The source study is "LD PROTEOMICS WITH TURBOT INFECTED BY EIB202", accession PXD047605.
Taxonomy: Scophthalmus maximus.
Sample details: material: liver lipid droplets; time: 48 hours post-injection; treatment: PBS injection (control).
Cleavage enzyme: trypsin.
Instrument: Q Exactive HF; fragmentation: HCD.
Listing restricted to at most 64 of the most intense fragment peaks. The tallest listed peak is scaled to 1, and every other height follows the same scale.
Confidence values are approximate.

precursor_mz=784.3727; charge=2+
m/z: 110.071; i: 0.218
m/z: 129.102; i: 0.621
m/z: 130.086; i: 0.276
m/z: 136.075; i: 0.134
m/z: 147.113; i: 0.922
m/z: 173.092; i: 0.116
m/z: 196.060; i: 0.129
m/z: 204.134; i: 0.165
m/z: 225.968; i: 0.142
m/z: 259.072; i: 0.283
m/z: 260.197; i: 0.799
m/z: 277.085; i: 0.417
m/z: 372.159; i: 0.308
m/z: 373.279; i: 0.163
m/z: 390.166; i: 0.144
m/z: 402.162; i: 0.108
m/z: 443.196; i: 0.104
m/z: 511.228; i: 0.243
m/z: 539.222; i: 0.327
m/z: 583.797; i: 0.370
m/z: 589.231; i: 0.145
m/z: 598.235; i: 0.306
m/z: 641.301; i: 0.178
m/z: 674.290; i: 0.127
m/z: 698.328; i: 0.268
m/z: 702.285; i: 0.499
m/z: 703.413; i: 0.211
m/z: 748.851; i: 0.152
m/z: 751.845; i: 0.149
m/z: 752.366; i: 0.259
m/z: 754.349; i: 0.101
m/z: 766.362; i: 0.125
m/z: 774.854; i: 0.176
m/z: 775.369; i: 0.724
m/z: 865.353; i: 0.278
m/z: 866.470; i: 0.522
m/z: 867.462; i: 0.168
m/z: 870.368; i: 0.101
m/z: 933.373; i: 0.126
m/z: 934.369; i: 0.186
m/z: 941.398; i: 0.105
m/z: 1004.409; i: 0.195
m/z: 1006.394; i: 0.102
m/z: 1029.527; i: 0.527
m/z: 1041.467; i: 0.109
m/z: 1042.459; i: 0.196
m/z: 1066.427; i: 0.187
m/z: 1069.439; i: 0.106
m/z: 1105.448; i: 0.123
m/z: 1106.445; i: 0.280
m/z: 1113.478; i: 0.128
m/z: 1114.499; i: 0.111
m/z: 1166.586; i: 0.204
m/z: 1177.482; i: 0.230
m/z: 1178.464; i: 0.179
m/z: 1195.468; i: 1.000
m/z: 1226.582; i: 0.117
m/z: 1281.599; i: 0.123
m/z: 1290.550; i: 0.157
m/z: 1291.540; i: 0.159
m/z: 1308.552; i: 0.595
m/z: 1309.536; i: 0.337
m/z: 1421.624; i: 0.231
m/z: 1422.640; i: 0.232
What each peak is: y1+ at 147.113, y2+ at 260.197, y3+ at 373.279, y7+ at 866.470, y8+ at 1029.527, y9+ at 1166.586, y9++ at 583.797, y10+ at 1281.599, y10++ at 641.301, y11++ at 698.328, y12++ at 748.851, b2+ at 173.092, b4+ at 402.162, b5+ at 539.222, b6+ at 702.285, b7+ at 865.353, b9+ at 1066.427, b10+ at 1195.468, b10++ at 598.235, b11+ at 1308.552, b12+ at 1421.624, y1-H2O+ at 129.102, y1-NH3+ at 130.086, b8-H2O+ at 934.369, b10-H2O++ at 589.231, b11-H2O+ at 1290.550, b11-NH3+ at 1291.540, a5+ at 511.228, a6+ at 674.290, p-H2O++ at 775.369, Imm-H at 110.071, Imm-Y at 136.075
Peptide candidates:
1) ATNDHYYSNEILK (secure, 99%)
PTMs: none | Formula: C69H102N18O24 | Mass error: -0.4 ppm | Intensity explained: 66% | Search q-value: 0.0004 | Termini: one end was not made by the enzyme